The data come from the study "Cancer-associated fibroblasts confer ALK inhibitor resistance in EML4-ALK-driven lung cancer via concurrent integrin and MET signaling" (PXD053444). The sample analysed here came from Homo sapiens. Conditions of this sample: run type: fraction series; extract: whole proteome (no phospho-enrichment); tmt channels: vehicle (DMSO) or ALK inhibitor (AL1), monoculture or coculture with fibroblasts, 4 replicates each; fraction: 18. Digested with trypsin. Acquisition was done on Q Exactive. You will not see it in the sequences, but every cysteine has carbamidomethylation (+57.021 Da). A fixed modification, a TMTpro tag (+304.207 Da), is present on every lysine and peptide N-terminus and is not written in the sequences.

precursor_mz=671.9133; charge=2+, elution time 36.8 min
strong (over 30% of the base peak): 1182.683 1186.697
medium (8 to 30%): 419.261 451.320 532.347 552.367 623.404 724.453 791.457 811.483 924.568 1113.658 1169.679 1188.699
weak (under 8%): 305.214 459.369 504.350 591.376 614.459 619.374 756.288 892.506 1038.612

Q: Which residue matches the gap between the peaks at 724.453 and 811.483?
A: Observed 87.030, residue mass 87.032, matched to serine (S).

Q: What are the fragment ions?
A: b1 at 419.261, y5 at 811.483, y2 at 552.367, b5 at 791.457, y1 at 451.320, y3 at 623.404, b2 at 532.347, y6 at 924.568, y4 at 724.453, b3 at 619.374, tag ion at 305.214, b6 at 892.506, a2 at 504.350, a3 at 591.376

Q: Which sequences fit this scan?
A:
* NLSTATK (99%)

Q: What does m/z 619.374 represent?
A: The signal at m/z 619.374 corresponds to b3, namely the first 3 residues (NLS), charge 1+.

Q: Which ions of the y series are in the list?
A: y1, y2, y3, y4, y5 and y6.